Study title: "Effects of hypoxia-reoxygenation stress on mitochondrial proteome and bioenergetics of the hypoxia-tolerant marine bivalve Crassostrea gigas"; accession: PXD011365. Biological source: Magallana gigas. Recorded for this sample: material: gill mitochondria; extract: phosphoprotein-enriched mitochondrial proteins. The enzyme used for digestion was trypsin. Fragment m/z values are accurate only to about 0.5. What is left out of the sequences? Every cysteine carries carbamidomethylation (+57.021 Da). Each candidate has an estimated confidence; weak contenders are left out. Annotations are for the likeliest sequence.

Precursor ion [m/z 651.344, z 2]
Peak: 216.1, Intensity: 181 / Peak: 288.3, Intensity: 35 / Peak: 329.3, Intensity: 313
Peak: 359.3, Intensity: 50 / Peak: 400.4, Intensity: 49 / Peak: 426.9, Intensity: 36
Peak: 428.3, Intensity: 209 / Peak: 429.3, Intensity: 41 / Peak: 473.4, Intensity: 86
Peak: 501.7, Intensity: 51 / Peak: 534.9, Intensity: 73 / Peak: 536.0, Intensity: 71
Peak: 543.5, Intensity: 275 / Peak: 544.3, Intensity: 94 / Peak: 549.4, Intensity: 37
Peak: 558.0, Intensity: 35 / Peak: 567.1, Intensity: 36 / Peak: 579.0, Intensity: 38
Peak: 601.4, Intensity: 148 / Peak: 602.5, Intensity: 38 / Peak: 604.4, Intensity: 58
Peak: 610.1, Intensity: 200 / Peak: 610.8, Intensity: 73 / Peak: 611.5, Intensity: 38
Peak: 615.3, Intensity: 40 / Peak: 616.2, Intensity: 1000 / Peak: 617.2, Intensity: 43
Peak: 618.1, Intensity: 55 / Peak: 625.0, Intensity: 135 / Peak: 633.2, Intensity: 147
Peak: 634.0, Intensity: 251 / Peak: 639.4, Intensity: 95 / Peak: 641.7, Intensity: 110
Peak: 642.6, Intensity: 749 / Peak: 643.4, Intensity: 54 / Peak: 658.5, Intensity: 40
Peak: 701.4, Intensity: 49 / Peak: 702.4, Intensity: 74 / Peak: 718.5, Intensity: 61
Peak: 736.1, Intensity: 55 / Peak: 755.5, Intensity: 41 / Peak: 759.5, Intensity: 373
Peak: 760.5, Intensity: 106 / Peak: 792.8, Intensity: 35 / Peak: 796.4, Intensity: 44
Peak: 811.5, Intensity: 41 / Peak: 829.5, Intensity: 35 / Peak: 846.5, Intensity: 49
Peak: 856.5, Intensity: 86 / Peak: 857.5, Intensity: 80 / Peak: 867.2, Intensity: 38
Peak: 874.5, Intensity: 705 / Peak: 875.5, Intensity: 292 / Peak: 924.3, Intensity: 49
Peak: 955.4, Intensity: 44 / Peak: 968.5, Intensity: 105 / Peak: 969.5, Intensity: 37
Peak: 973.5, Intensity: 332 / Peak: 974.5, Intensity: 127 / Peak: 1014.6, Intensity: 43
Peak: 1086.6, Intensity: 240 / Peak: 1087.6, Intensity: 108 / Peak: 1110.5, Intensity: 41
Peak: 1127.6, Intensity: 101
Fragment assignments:
m/z 216.1: b2
m/z 288.3: y2
m/z 329.3: b3
m/z 359.3: y3
m/z 400.4: a4
m/z 428.3: b4
m/z 429.3: b4 isotope
m/z 473.4: y4
m/z 601.4: y5
m/z 602.5: y5 isotope
m/z 642.6: precursor-H2O 2+
m/z 701.4: b7
m/z 702.4: y6
m/z 759.5: y7
m/z 760.5: y7 isotope
m/z 811.5: b8-H2O
m/z 829.5: b8
m/z 856.5: y8-H2O
m/z 874.5: y8
m/z 875.5: y8 isotope
m/z 973.5: y9
m/z 974.5: y9 isotope
m/z 1014.6: b10
m/z 1086.6: y10
m/z 1087.6: y10 isotope
m/z 1110.5: b11-NH3
m/z 1127.6: b11
Peptide call: SQLVDGTQNAIR - almost certain, 99%
Elemental formula: C53H92N18O20; Monoisotopic mass: 1300.6735 Da; Explained intensity: 56%; Backbone bonds with an ion: 10 of 11; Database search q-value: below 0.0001; Measured neutral mass: 1300.673 Da; Residues the ladder does not order: S1-Q2